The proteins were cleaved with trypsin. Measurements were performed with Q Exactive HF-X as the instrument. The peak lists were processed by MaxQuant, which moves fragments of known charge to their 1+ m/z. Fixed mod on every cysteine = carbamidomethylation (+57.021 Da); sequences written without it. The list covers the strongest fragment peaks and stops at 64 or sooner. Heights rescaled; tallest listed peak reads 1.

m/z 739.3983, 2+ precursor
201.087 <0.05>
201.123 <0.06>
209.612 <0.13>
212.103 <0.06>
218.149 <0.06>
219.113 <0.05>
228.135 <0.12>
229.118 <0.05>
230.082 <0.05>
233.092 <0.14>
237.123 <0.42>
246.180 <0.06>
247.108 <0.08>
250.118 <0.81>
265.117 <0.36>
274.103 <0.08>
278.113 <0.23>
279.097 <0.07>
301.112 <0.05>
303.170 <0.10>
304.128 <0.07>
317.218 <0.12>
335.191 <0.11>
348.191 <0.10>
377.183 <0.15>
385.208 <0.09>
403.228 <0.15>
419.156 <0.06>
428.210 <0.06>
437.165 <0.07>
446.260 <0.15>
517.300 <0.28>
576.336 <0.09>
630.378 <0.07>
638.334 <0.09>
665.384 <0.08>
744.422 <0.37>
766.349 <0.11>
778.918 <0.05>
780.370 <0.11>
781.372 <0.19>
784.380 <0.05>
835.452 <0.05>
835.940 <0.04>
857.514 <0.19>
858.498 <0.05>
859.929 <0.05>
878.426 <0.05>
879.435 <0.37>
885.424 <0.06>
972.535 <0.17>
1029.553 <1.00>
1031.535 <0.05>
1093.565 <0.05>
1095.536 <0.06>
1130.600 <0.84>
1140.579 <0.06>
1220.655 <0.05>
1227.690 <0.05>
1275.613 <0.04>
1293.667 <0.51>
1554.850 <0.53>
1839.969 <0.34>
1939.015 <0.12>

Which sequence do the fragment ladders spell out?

Neutral precursor mass: 1476.782 Da, from m/z 739.3983 at charge 2+.

The y ions, taken from the C-terminus, build up from water plus a proton (19.018):
y2 246.180: +227.162 = possibly K + V
y3 317.218: +71.038 = A
y4 446.260: +129.042 = E
y5 517.300: +71.040 = A
y6 630.378: +113.078 = L/I
y7 744.422: +114.044 = N
y8 857.514: +113.092 = L/I
y9 972.535: +115.021 = D
y10 1029.553: +57.018 = G
y11 1130.600: +101.047 = T
y12 1293.667: +163.067 = Y
Beyond the last y ion, up to the whole peptide (MH+): 184.12 = possibly A + L/I

These singly charged ions give only part of the sequence: [gap 184.12]YTGDLNLAEA[gap 227.162]. Each L may be isoleucine.

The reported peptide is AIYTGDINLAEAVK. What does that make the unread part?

AI weighs 184.121, for the gap of 184.12.
VK weighs 227.163, for the gap of 227.162.
Total: 1476.782 Da calculated, 1476.782 Da from the precursor.

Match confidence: almost certain, 99%
Assigned peaks: 1029.553 = y_10, 1130.600 = y_11, 1293.667 = y_12, 744.422 = y_7, 517.300 = y_5, 857.514 = y_8, 972.535 = y_9, 446.260 = y_4, 317.218 = y_3, 348.191 = b_3, 638.334 = y_12-H2O^2+, 385.208 = int(LAEA), 274.103 = int(TGD), 630.378 = y_6, 437.165 = int(YTGD), 246.180 = y_2, 428.210 = int(NLAE)